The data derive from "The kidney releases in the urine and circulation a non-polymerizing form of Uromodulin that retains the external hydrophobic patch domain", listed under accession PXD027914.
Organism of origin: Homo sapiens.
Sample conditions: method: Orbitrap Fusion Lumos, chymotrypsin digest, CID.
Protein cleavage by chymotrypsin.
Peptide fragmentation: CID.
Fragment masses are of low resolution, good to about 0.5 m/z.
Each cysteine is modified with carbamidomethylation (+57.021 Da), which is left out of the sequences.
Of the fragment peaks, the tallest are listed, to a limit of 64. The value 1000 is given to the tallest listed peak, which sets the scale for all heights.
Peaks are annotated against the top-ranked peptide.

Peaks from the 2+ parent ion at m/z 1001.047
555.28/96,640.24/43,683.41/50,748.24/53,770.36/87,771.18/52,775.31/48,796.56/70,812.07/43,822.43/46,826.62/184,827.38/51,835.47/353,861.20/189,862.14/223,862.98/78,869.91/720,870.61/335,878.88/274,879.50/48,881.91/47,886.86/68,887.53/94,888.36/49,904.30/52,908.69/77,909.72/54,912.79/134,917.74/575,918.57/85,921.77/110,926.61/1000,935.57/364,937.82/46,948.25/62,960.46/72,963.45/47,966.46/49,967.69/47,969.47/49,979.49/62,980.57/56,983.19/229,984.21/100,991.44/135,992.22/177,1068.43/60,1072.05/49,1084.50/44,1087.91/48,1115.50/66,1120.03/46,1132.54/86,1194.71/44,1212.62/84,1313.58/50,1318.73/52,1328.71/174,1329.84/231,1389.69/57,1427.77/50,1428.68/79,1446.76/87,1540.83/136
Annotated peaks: 555.28 b5 | 683.41 b7 | 835.47 b16^2+ | 878.88 b17^2+ | 917.74 y8 | 918.57 y8 iso1 | 926.61 b18-18^2+ | 935.57 b18^2+ | 966.46 b10-17 | 992.22 precursor-18^2+ | 1084.50 b11 | 1115.50 y10-17 | 1132.54 y10 | 1194.71 b12-18 | 1212.62 b12 | 1313.58 b13 | 1318.73 y12 | 1389.69 y13 | 1427.77 b14 | 1428.68 y14-18 | 1446.76 y14 | 1540.83 b15
First choice: TQVLLGAGENTKTNLESIL [99%]
Molecular formula: C86H149N23O31
Calculated monoisotopic mass: 2000.0790 Da
Share of listed intensity explained: 46%
Cleavages seen: 12 of 18
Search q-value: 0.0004
Protein: Plasma protease C1 inhibitor (SERPING1, P05155)
Order not shown by the fragments: T1-L5, G8-E9, N10-T11